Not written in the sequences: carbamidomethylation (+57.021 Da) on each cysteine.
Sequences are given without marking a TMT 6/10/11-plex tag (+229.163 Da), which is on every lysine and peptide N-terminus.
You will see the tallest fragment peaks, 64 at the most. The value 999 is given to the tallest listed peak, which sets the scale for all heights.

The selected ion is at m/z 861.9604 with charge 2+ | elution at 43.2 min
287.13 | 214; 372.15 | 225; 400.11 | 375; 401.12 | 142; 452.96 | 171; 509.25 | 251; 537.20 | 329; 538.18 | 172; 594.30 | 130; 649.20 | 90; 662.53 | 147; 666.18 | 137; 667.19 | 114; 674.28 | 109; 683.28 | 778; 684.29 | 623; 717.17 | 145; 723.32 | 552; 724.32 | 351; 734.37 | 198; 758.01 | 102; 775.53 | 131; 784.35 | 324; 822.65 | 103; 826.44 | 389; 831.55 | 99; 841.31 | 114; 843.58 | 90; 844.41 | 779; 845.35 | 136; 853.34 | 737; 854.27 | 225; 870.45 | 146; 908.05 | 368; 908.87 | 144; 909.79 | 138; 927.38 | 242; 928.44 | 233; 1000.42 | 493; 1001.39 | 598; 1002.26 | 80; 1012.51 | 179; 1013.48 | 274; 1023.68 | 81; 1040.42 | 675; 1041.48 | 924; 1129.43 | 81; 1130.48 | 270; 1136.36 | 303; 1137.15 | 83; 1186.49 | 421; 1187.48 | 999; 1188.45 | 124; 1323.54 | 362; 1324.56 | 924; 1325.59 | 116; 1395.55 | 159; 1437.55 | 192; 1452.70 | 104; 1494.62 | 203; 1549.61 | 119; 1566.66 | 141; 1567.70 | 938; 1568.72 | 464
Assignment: GLHGEFGLP(+15.99)GPAGP(+15.99)R, about even / GLHGEFGLP(+15.99)GP(+15.99)AGPR, less likely
Fragment matches (best match): 683.28 (y7); 853.34 (y9); 1000.42 (y10); 1129.43 (y11); 1186.49 (y12); 1323.54 (y13); 287.13 (b1); 400.11 (b2); 537.20 (b3); 594.30 (b4); 723.32 (b5); 870.45 (b6); 927.38 (b7); 1040.42 (b8); 666.18 (y7-NH3); 372.15 (a2); 509.25 (a3); 1012.51 (a8); 401.12 (b2 M+1); 854.27 (y9 M+1)

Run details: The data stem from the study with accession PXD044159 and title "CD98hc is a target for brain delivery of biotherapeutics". The sample material stems from Homo sapiens. Cleaved with trypsin. For these measurements the instrument was Orbitrap Fusion and fragmentation was done by CID. The fragment scans are low resolution (about ±0.5 m/z).